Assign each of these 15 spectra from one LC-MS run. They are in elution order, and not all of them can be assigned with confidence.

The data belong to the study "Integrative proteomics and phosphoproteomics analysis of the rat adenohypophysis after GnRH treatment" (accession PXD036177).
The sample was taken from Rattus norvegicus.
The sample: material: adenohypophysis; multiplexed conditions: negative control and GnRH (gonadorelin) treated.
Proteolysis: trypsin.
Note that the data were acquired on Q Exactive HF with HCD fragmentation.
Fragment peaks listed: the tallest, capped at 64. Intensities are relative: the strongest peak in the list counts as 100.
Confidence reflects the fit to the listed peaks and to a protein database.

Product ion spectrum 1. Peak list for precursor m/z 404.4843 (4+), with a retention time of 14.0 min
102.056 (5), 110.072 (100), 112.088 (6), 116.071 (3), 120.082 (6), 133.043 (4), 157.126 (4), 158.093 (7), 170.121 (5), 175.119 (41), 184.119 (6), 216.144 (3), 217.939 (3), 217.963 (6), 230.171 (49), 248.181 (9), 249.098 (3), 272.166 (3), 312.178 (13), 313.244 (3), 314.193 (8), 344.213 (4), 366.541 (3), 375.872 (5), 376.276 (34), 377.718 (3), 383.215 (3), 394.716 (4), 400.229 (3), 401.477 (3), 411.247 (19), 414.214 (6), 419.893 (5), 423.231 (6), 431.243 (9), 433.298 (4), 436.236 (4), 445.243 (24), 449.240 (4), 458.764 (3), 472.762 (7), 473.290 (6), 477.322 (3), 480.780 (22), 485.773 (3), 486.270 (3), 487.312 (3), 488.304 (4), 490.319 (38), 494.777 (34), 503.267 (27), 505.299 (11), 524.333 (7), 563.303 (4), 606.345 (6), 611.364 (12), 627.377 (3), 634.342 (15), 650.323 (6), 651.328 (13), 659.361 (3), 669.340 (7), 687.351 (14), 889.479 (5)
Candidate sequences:
  [TMT6plex]-RLC[Carbamidomethyl]ETVHNK[TMT6plex] - 95%
PTMs: a TMT 6/10/11-plex tag on the N-terminus, carbamidomethylation on C3 and a TMT 6/10/11-plex tag on K9; Precursor mass error: +0.2 ppm
Fragment annotation: 102.06 imm. E | 110.07 imm. H | 112.09 imm. R-NH3 | 133.04 imm. C(cam) | 230.17 cleaved tag | 314.19 y3 2+ | 375.87 b7 3+ | 376.28 y1 | 394.72 b4 2+ | 400.23 precursor-NH3 4+ | 436.24 b5-H2O 2+ | 445.24 b5 2+ | 473.29 y2-NH3 | 485.77 b6-H2O 2+ | 490.32 y2 | 494.78 b6 2+ | 563.30 b7 2+ | 627.38 y3 | 889.48 b5

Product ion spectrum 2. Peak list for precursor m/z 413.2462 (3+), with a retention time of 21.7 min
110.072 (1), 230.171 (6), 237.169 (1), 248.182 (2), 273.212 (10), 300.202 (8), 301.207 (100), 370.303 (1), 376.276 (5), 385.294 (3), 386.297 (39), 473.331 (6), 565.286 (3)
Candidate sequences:
  [TMT6plex]-TSM[Oxidation]LSPK[TMT6plex] - 90%
PTMs: a TMT 6/10/11-plex tag on the N-terminus, oxidation on M3 and a TMT 6/10/11-plex tag on K7; Precursor mass error: +1.1 ppm; Taxon: Rattus norvegicus
Fragment annotation: 230.17 cleaved tag | 237.17 y2 2+ | 376.28 y1 | 473.33 y2 | 565.29 b3

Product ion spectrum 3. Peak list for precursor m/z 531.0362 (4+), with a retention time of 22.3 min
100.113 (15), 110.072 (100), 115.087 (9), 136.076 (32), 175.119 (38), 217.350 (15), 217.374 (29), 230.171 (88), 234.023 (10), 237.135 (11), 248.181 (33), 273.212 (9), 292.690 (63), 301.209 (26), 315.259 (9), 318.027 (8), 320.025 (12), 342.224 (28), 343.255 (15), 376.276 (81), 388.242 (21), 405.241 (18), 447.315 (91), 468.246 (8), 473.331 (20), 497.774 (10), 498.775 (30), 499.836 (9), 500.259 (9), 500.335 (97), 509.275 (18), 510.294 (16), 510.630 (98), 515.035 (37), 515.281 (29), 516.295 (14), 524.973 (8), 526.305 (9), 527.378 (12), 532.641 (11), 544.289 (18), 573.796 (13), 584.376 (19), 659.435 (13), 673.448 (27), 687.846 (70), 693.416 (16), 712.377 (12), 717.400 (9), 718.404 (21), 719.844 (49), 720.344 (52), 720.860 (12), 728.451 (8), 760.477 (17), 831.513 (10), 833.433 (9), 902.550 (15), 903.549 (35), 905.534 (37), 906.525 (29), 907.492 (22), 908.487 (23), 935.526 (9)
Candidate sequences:
  [TMT6plex]-RQEYEM[Oxidation]QLDVHAK[TMT6plex] - 90%
PTMs: a TMT 6/10/11-plex tag on the N-terminus, oxidation on M6 and a TMT 6/10/11-plex tag on K13; Precursor mass error: +3.1 ppm
Fragment annotation: 110.07 imm. H | 136.08 imm. Y | 230.17 cleaved tag | 292.69 y3 2+ | 342.22 y4 2+ | 376.28 y1 | 447.32 y2 | 468.25 b5 2+ | 515.04 precursor-CH4SO 4+ | 515.28 precursor-CH4SO 4+ isotope | 584.38 y3 | 719.84 b9 2+ | 720.34 b9 2+ isotope

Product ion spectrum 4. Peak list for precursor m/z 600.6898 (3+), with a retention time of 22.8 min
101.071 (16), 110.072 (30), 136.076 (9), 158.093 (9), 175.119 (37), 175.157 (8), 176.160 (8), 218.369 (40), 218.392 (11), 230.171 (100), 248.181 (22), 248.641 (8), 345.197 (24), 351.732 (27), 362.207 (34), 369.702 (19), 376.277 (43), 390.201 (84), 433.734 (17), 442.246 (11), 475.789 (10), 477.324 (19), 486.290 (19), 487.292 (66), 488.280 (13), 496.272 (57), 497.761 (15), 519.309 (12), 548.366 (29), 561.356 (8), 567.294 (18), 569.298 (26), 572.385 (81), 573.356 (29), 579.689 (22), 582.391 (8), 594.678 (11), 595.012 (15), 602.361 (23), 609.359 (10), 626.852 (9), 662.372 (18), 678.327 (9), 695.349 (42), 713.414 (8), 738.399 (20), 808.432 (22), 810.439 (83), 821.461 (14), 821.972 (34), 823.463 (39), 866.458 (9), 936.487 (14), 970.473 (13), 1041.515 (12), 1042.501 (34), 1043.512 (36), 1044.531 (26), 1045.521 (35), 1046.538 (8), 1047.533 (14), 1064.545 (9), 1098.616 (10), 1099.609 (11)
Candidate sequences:
  [TMT6plex]-K[TMT6plex]DTFSSQATK[TMT6plex] - 90%
PTMs: a TMT 6/10/11-plex tag on the N-terminus, a TMT 6/10/11-plex tag on K1 and a TMT 6/10/11-plex tag on K10; Precursor mass error: +4.3 ppm
Fragment annotation: 101.07 imm. Q | 230.17 cleaved tag | 351.73 b2 2+ | 376.28 y1 | 475.79 b4 2+ | 477.32 y2 | 519.31 b5 2+ | 548.37 y3 | 594.68 precursor-H2O 3+ | 595.01 precursor-NH3 3+ | 626.85 b7 2+ | 662.37 b8 2+

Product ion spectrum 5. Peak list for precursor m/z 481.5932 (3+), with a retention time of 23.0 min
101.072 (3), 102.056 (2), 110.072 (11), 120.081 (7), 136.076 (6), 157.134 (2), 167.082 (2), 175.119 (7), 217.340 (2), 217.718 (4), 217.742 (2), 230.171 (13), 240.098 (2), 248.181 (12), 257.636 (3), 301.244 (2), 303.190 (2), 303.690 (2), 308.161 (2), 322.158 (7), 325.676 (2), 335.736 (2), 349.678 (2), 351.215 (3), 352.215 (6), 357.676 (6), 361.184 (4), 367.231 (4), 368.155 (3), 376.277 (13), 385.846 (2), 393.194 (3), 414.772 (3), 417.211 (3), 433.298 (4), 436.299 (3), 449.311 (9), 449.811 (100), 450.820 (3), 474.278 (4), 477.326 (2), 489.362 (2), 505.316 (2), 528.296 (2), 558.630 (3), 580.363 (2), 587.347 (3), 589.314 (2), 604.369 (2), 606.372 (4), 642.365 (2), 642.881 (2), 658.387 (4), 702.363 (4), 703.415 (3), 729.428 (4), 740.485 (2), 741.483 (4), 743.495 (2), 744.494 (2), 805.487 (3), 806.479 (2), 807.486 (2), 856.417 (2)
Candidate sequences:
  [TMT6plex]-HM[Oxidation]EAAALLGER - 99%
PTMs: a TMT 6/10/11-plex tag on the N-terminus and oxidation on M2; Precursor mass error: +1.9 ppm; Taxon: Rattus norvegicus
Fragment annotation: 102.06 imm. E | 110.07 imm. H | 175.12 y1 | 230.17 cleaved tag | 257.64 b2 2+ | 322.16 b3 2+ | 357.68 b4 2+ | 361.18 y3 | 367.23 b1 | 393.19 b5 2+ | 587.35 y5 | 658.39 y6 | 729.43 y7 | 856.42 b6

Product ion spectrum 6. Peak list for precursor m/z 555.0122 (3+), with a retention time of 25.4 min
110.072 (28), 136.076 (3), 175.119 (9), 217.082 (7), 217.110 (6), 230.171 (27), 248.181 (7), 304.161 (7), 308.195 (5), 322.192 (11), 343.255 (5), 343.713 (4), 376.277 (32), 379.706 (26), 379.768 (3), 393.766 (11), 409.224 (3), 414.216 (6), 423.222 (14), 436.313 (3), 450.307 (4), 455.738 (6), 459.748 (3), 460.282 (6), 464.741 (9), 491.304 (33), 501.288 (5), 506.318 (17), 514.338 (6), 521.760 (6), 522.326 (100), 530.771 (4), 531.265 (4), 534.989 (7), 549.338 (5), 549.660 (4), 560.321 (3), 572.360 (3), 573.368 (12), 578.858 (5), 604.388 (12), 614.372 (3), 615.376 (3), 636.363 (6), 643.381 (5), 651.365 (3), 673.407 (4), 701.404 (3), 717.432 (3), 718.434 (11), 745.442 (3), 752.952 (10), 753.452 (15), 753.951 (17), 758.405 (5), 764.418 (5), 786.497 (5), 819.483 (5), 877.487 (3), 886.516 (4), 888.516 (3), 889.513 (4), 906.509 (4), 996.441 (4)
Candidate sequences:
  [TMT6plex]-K[TMT6plex]AQIQEMK[TMT6plex] - 90%
PTMs: a TMT 6/10/11-plex tag on the N-terminus, a TMT 6/10/11-plex tag on K1 and a TMT 6/10/11-plex tag on K8; Precursor mass error: +2.4 ppm; Taxon: Rattus norvegicus
Fragment annotation: 230.17 cleaved tag | 376.28 y1 | 393.77 b3 2+ | 450.31 b4 2+ | 514.34 b5 2+ | 549.34 precursor-NH3 3+ | 578.86 b6 2+ | 636.36 y3 | 764.42 y4
Probably mixed in: [TMT6plex]-LYHDSTNIDK[TMT6plex]/3 at m/z 555.31, with 491.30 y2 | 506.32 b2 | 604.39 y3 | 643.38 b3 | 718.43 y4 | 758.41 b4 | 819.48 y5 | 906.51 y6

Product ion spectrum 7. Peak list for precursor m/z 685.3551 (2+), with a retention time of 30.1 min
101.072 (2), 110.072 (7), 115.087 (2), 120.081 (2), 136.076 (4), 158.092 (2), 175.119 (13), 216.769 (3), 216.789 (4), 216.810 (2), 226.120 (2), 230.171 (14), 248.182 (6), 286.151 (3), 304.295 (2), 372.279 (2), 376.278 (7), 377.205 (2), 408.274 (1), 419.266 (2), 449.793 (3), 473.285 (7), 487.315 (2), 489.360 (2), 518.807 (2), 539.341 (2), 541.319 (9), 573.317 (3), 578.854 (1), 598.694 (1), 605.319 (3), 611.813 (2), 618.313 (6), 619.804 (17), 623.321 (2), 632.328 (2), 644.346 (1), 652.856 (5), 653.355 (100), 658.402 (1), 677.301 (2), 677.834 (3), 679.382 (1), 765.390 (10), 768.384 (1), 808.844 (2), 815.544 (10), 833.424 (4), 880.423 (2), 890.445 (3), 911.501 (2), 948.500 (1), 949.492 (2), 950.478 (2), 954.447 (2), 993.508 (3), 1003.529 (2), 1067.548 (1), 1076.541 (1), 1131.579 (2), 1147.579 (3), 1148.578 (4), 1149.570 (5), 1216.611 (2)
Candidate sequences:
  [TMT6plex]-M[Oxidation]LDYEGLQR - 99%
PTMs: a TMT 6/10/11-plex tag on the N-terminus and oxidation on M1; Precursor mass error: +3.4 ppm; Taxon: Rattus norvegicus
Fragment annotation: 101.07 imm. Q | 136.08 imm. Y | 158.09 y1-NH3 | 175.12 y1 | 230.17 cleaved tag | 286.15 y2-NH3 | 377.21 b1 | 473.29 y4 | 541.32 b3-CH4SO | 605.32 b3 | 653.36 precursor-CH4SO 2+ | 765.39 y6 | 768.38 b4 | 833.42 b5-CH4SO | 880.42 y7 | 890.45 b6-CH4SO | 954.45 b6 | 993.51 y8 | 1003.53 b7-CH4SO | 1067.55 b7

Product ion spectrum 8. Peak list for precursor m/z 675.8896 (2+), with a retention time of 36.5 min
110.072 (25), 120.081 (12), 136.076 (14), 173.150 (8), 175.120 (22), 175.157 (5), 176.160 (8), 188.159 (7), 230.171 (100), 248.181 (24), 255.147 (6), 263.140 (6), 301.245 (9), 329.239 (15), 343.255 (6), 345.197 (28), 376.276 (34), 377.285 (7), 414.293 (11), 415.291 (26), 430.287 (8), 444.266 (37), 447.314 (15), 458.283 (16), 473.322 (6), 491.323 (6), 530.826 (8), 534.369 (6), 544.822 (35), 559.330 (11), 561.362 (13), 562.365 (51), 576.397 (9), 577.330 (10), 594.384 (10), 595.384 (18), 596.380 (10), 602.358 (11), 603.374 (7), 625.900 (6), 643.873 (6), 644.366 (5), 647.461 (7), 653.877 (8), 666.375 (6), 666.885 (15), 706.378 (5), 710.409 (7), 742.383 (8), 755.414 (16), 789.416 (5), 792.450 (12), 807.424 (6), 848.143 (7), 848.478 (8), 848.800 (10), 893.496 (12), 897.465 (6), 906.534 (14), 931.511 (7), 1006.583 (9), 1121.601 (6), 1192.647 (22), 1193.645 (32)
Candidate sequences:
  [TMT6plex]-DTITEWK[TMT6plex] - 60%
  [TMT6plex]-DTLTEWK[TMT6plex] - 15%
  [TMT6plex]-DLTTEWK[TMT6plex] - 5%
Fragment annotation, assuming the first: 230.17 cleaved tag | 345.20 b1 | 376.28 y1 | 444.27 y5-H2O 2+ | 559.33 b3 | 562.37 y2 | 666.89 precursor-H2O 2+ | 789.42 b5 | 792.45 y4 | 1006.58 y6

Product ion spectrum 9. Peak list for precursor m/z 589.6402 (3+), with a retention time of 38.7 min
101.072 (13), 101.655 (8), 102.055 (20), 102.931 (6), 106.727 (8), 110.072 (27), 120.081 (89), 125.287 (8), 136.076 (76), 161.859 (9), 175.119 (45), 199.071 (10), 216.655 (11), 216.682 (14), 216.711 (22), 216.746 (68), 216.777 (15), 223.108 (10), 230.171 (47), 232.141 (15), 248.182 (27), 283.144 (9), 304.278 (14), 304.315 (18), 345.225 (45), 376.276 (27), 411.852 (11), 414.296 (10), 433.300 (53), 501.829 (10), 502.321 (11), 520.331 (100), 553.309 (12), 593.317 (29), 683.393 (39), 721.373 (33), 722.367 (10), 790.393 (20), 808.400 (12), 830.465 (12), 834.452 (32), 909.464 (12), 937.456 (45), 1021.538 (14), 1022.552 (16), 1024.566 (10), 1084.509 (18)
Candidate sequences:
  [TMT6plex]-DTFQSEFYSGK[TMT6plex] - 99%
PTMs: a TMT 6/10/11-plex tag on the N-terminus and a TMT 6/10/11-plex tag on K11; Precursor mass error: +3.3 ppm
Fragment annotation: 101.07 imm. Q | 102.06 imm. E | 120.08 imm. F | 136.08 imm. Y | 230.17 cleaved tag | 376.28 y1 | 433.30 y2 | 502.32 y3-H2O | 520.33 y3 | 593.32 b3 | 683.39 y4 | 721.37 b4 | 790.39 b5-H2O | 808.40 b5 | 830.47 y5 | 937.46 b6 | 1084.51 b7

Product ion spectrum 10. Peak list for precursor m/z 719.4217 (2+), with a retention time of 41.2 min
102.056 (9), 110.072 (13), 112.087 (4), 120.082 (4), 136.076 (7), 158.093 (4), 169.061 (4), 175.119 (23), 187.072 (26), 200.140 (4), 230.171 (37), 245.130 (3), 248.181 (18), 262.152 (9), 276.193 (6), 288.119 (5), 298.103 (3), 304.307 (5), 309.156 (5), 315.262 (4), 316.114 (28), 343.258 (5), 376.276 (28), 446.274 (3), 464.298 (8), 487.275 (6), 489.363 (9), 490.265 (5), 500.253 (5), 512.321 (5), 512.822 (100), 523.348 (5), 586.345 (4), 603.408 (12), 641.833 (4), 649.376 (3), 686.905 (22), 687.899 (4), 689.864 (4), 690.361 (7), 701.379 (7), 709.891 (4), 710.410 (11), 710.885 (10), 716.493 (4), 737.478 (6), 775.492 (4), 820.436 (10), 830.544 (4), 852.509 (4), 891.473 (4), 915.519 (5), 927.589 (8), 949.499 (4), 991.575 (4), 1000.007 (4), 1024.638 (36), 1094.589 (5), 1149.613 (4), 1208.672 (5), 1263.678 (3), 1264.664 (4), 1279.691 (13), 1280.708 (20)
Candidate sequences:
  [TMT6plex]-EQVDTLFK[TMT6plex] - 90%
PTMs: a TMT 6/10/11-plex tag on the N-terminus and a TMT 6/10/11-plex tag on K8; Precursor mass error: +0.5 ppm; Taxon: Rattus norvegicus
Fragment annotation: 102.06 imm. E | 120.08 imm. F | 230.17 cleaved tag | 376.28 y1 | 487.28 b2 | 523.35 y2 | 586.35 b3 | 701.38 b4 | 737.48 y4 | 852.51 y5

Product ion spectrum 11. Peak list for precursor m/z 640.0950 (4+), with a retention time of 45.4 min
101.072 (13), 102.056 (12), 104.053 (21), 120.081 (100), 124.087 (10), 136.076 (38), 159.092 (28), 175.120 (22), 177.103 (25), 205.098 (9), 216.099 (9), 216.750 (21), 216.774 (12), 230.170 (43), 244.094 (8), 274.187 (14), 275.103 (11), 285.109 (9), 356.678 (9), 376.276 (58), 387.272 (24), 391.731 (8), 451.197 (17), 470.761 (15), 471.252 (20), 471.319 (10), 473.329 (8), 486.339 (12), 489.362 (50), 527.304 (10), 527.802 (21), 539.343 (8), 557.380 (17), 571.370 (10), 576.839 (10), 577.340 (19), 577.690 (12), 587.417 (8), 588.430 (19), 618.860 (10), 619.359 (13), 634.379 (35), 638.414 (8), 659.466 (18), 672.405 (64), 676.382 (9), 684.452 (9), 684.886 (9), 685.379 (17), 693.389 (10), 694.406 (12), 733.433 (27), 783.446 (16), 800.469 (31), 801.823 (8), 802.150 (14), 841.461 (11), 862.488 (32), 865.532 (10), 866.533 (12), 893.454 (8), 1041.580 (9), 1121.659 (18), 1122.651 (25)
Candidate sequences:
  [TMT6plex]-GLAYVEYENESQASQAVLK[TMT6plex] - 90%
PTMs: a TMT 6/10/11-plex tag on the N-terminus and a TMT 6/10/11-plex tag on K19; Precursor mass error: +1.2 ppm; Taxon: Rattus norvegicus
Fragment annotation: 101.07 imm. Q | 102.06 imm. E | 136.08 imm. Y | 230.17 cleaved tag | 376.28 y1 | 471.32 b3 | 489.36 y2 | 588.43 y3 | 634.38 b4 | 659.47 y4 | 693.39 y11-H2O 2+ | 862.49 b6

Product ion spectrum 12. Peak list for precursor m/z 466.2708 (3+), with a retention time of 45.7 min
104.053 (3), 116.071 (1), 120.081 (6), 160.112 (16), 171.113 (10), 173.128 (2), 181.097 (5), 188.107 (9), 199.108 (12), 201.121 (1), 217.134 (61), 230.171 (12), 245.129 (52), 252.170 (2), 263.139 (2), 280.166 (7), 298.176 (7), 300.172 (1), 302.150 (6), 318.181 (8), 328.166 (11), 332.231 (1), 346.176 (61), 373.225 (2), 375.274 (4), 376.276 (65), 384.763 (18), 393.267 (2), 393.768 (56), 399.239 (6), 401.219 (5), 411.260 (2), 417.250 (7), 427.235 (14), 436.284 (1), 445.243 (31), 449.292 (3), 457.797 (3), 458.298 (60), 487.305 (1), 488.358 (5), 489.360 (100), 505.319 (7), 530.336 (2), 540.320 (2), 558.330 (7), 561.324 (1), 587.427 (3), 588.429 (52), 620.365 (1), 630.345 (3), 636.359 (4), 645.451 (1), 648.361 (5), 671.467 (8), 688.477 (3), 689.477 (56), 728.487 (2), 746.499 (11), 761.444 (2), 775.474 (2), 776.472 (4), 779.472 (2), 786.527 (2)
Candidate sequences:
  [TMT6plex]-MLSSIMEK[TMT6plex] - 90%
PTMs: a TMT 6/10/11-plex tag on the N-terminus and a TMT 6/10/11-plex tag on K8; Precursor mass error: +2.5 ppm
Fragment annotation: 104.05 imm. M | 230.17 cleaved tag | 376.28 y1 | 487.31 y2-H2O | 505.32 y2 | 561.32 b3 | 620.37 a4 | 630.35 b4-H2O | 636.36 y3 | 648.36 b4 | 761.44 b5

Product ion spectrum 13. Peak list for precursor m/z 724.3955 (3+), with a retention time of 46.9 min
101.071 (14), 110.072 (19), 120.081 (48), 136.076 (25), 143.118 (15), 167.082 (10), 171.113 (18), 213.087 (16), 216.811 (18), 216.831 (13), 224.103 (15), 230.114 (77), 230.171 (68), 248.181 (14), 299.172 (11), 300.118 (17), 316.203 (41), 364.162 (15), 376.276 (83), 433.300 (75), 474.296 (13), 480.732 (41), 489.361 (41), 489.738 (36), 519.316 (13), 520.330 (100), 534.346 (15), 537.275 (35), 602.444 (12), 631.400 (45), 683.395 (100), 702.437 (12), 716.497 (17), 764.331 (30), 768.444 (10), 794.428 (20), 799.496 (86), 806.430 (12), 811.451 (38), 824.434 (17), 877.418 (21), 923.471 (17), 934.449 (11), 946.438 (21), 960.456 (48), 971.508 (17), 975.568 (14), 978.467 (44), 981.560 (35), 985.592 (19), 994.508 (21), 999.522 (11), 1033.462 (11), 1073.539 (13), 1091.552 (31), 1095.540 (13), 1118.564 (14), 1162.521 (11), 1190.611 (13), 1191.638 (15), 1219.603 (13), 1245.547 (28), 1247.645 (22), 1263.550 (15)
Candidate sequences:
  [TMT6plex]-EEM[Oxidation]ELTLVGLQYSGK[TMT6plex] - 99%
PTMs: a TMT 6/10/11-plex tag on the N-terminus, oxidation on M3 and a TMT 6/10/11-plex tag on K15; Precursor mass error: +2.3 ppm
Fragment annotation: 101.07 imm. Q | 136.08 imm. Y | 230.17 cleaved tag | 299.17 int. GLQ | 376.28 y1 | 433.30 y2 | 520.33 y3 | 683.40 y4 | 764.33 b4 | 794.43 y5-NH3 | 811.45 y5 | 877.42 b5 | 960.46 b6-H2O | 978.47 b6 | 981.56 y7 | 1073.54 b7-H2O | 1091.55 b7 | 1190.61 b8 | 1247.65 b9

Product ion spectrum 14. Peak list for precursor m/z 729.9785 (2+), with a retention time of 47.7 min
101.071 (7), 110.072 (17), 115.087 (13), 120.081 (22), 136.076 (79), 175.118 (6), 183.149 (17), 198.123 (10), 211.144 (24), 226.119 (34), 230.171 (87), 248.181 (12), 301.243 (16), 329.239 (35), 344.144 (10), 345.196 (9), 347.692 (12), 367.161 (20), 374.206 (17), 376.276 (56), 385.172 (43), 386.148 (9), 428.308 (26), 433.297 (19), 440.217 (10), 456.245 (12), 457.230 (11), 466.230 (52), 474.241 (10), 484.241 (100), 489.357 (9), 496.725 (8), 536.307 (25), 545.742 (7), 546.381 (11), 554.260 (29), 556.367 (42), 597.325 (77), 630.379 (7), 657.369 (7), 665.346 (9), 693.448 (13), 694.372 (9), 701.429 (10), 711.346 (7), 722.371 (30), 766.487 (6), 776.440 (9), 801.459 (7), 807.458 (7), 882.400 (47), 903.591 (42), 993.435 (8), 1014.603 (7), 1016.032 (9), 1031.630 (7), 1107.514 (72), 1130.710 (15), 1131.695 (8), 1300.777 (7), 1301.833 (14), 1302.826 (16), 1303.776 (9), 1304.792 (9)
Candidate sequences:
  [TMT6plex]-VVQPIFLGK[TMT6plex] - 99%
PTMs: a TMT 6/10/11-plex tag on the N-terminus and a TMT 6/10/11-plex tag on K9; Precursor mass error: +3.3 ppm; Taxon: Rattus norvegicus
Fragment annotation: 101.07 imm. Q | 120.08 imm. F | 230.17 cleaved tag | 301.24 a1 | 329.24 b1 | 376.28 y1 | 428.31 b2 | 433.30 y2 | 546.38 y3 | 556.37 b3 | 693.45 y4 | 903.59 y6 | 1130.71 y8

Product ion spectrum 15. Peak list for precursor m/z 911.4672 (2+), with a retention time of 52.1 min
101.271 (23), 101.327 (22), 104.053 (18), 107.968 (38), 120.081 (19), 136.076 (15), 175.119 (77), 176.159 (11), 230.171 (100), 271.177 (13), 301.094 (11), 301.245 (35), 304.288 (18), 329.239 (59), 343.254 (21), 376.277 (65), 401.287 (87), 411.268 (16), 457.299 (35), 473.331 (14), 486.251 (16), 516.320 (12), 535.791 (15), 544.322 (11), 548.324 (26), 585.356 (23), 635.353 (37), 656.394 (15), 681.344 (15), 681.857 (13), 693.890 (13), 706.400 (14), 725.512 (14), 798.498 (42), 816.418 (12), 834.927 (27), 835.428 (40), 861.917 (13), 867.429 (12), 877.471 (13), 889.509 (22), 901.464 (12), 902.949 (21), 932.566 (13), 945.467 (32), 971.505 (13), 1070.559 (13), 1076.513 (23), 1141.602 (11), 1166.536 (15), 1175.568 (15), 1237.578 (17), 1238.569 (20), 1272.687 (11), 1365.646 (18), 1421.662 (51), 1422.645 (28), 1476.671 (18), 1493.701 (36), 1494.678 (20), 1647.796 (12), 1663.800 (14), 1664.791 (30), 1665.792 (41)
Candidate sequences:
  [TMT6plex]-VQQAC[Carbamidomethyl]EMVMDILR - 99%
PTMs: a TMT 6/10/11-plex tag on the N-terminus and carbamidomethylation on C5; Precursor mass error: +2.7 ppm; Taxon: Rattus norvegicus
Fragment annotation: 104.05 imm. M | 175.12 y1 | 230.17 cleaved tag | 271.18 y2-NH3 | 301.25 a1 | 329.24 b1 | 401.29 y3 | 457.30 b2 | 516.32 y4 | 585.36 b3 | 656.39 b4 | 816.42 b5 | 877.47 y7 | 902.95 precursor-NH3 2+ | 945.47 b6 | 1076.51 b7 | 1166.54 y9 | 1175.57 b8 | 1237.58 y10 | 1365.65 y11 | 1421.66 b10 | 1476.67 y12-NH3 | 1493.70 y12 | 1647.80 b12